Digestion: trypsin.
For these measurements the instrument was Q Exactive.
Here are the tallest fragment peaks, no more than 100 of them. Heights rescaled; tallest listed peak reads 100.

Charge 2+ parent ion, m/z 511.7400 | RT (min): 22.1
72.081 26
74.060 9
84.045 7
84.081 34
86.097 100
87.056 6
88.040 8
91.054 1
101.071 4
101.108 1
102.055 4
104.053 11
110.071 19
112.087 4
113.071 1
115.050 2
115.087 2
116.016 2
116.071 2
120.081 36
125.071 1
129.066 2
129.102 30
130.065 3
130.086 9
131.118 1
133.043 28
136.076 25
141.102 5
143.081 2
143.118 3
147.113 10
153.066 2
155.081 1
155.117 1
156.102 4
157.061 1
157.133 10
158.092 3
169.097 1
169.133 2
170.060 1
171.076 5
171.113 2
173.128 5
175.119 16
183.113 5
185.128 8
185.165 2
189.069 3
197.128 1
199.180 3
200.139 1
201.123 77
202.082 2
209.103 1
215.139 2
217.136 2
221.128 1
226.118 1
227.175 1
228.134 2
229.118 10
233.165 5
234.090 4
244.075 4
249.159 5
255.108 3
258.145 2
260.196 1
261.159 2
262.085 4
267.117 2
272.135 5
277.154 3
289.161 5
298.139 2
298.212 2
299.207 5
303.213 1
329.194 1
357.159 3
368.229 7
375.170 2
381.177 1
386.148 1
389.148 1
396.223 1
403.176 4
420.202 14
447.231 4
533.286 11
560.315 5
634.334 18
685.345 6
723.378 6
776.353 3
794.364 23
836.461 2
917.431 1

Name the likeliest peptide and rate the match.
- DIC(+57.02)TIMNR	99%

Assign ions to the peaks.
86.10  imm(L/I)
201.12  a2
133.04  imm(C(cam))
794.36  y6
634.33  y5
175.12  y1
420.20  y3
533.29  y4
104.05  imm(M)
229.12  b2
74.06  imm(T)
88.04  a1
87.06  imm(N)
272.14  y2-NH3
289.16  y2
262.09  int. C(+57.02)T
112.09  imm(R-NH3)
234.09  int. C(+57.02)T-CO
244.08  int. C(+57.02)T-H2O
403.18  y3-NH3
357.16  int. IC(+57.02)T-H2O
158.09  y1-NH3
776.35  y6-H2O
375.17  int. IC(+57.02)T
215.14  int. TI
197.13  int. TI-H2O
389.15  b3
Further peaks fit a co-eluting peptide: ALIYLASNR/2 at m/z 510.79, with b2 185.13, b3 298.21, y4 447.23, y5 560.32, y6 723.38, y7 836.46